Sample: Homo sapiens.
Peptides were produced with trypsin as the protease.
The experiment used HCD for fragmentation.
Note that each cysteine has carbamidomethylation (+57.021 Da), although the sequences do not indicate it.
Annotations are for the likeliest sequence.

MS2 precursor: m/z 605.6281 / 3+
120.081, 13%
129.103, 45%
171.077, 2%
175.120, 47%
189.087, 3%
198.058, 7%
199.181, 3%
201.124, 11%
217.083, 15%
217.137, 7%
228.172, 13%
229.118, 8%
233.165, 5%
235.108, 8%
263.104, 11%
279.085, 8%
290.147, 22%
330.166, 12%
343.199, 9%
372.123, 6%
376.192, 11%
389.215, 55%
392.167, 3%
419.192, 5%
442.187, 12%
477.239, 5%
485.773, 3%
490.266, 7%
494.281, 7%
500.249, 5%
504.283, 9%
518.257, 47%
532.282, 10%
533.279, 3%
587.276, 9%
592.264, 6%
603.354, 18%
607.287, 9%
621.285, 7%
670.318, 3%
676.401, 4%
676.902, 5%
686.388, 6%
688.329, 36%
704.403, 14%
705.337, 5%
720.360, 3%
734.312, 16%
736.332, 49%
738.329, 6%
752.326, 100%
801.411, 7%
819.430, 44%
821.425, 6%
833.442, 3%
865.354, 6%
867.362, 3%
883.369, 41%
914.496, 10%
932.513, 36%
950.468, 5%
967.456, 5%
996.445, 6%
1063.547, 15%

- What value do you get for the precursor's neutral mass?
  The neutral mass is 1813.862 Da, from (m/z − 1.00728) × 3.

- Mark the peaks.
  175.120 [y1] | 290.147 [y2] | 389.215 [y3] | 518.257 [y4] | 752.326 [y6] | 883.369 [y7] | 442.187 [y7(2+)] | 996.445 [y8] | 228.172 [b2] | 343.199 [b3] | 490.266 [b4] | 603.354 [b5] | 704.403 [b6] | 819.430 [b7] | 932.513 [b8] | 1063.547 [b9] | 532.282 [b9(2+)] | 500.249 [y4-H2O] | 587.276 [y5-H2O] | 688.329 [y6-CH4SO] | 734.312 [y6-H2O] | 865.354 [y7-H2O] | 686.388 [b6-H2O] | 801.411 [b7-H2O] | 914.496 [b8-H2O] | 676.401 [a6] | 189.087 [TD-CO internal] | 201.124 [DL-CO internal] | 217.083 [TD internal] | 229.118 [DL internal] | 235.108 [DF-CO internal] | 263.104 [DF internal] | 279.085 [MM[+15.9949] internal] | 330.166 [LTD internal] | 392.167 [LMM[+15.9949] internal] | 477.239 [DFLT internal] | 504.283 [KDFL internal] | 120.081 [imm. F]

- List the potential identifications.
  VKDFLTDLMM[+15.9949]SEVDR
Assignment confidence: very high

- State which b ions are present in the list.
  b2, b3, b4, b5, b6, b7, b8 and b9.

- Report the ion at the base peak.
  The peak at m/z 752.326 is y6: the last 6 residues (MSEVDR), charge 1+.

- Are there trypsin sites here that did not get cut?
  1 found, after K2.